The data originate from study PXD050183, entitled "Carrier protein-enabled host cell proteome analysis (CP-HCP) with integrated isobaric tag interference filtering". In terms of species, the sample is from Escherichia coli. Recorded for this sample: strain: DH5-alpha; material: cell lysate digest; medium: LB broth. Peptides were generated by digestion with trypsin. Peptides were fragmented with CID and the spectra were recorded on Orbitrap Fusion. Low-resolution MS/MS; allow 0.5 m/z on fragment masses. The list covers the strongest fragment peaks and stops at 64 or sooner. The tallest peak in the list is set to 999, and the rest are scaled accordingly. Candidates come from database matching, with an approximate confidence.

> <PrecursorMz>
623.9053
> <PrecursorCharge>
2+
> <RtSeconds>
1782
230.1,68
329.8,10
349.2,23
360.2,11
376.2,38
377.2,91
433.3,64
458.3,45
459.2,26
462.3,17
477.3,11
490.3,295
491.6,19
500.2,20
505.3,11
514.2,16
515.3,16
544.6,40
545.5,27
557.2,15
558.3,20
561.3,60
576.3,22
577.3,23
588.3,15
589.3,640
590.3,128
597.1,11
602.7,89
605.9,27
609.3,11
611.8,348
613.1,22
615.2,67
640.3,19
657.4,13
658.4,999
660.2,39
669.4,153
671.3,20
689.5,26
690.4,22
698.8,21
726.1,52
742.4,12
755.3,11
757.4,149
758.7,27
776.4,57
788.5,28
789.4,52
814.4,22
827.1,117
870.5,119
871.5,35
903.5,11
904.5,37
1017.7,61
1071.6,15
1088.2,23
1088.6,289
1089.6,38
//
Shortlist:
1) [+229.1629]-FLVPQGK[+229.1629] - firm
Mods: a TMT 6/10/11-plex tag on the N-terminus and a TMT 6/10/11-plex tag on K7
Formula: C54[13C]8H101N11[15N]2O13
Monoisotopic mass: 1245.7851 Da
Precursor mass error: +8.8 ppm
Bond coverage: 5 of 6
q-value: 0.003
Protein match: Large ribosomal subunit protein bL9 (rplI, P0A7R3)
Position in protein: 29-35
Neutral mass: 1245.796 Da
Cleavage: one end was not made by the enzyme
Peaks accounted for:
y4: 658.4
b3: 589.3
b2: 490.3
b4-NH3: 669.4
y5: 757.4
b3 iso1: 590.3
y6: 870.5
b1: 377.2
y2: 433.3
y1: 376.2
b6: 871.5
a1: 349.2
b5: 814.4